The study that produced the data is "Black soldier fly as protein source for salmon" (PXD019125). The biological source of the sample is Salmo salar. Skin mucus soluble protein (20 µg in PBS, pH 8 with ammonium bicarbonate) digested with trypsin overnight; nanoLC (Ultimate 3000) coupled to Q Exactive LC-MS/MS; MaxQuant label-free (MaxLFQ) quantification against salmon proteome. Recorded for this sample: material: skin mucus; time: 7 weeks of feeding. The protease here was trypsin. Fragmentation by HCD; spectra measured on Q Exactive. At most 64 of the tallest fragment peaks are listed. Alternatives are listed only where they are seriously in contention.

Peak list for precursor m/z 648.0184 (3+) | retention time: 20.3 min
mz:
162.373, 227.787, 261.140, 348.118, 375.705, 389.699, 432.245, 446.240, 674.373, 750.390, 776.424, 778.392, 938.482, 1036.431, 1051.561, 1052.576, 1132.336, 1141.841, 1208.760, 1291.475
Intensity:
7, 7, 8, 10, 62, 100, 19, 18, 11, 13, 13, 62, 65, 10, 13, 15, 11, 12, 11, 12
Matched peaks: {"b(7)(2+)": 389.699, "b(8)(2+)": 446.240, "y(5)": 674.373, "b(7)": 778.392, "y(7)": 938.482, "y(8)": 1051.561}
Top candidate: LGGREQHIIYTWQGRK, probability 90%
Modified residues: none
Formula: C87H136N28O23
Calculated monoisotopic mass: 1941.0333 Da
Precursor error: +0.0 ppm
Matched intensity: 56%
Bonds covered: 4 of 15
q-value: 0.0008
Source protein: Gelsolin (LOC106584171, A0A1S3PAL0)
Protein's organism: Salmo salar
Observed mass: 1941.033 Da